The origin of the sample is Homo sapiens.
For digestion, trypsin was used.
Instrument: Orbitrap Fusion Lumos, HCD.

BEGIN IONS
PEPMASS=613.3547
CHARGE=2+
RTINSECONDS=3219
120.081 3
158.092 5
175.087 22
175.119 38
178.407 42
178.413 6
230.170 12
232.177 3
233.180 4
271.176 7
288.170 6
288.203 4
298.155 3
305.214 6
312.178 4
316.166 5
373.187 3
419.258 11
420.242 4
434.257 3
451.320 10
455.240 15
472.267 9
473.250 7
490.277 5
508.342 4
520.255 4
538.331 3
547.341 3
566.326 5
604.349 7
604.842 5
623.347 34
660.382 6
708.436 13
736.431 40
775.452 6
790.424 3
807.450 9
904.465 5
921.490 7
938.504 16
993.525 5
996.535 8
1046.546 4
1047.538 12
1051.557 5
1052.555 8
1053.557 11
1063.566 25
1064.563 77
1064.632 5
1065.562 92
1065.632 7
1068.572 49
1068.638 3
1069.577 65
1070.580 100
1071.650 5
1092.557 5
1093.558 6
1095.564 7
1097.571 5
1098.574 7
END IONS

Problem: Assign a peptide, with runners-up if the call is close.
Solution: (+304.21)-NFGIW(+15.99)LR, 90%

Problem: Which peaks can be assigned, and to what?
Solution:
y1: 175.12
y2: 288.20
y3: 490.28
y5: 660.38
y6: 807.45
b1: 419.26
b2: 566.33
b3: 623.35
b4: 736.43
b5: 938.50
y1-NH3: 158.09
y2-NH3: 271.18
y3-H2O: 472.27
y3-NH3: 473.25
y6-NH3: 790.42
a2: 538.33
a4: 708.44
precursor-H2O²⁺: 604.35
precursor-NH3²⁺: 604.84
GIW(+15.99) internal: 373.19
FGIW(+15.99) internal: 520.26
F immonium: 120.08
intact tag: 305.21

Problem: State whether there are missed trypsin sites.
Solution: No, none.

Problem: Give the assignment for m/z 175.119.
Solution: The signal at m/z 175.119 corresponds to y1, namely the last residue (R), charge 1+.

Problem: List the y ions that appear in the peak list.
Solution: y1, y2, y3, y5 and y6.

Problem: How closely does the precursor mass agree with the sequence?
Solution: Error +0.7 ppm vs. calculated m/z 613.3543.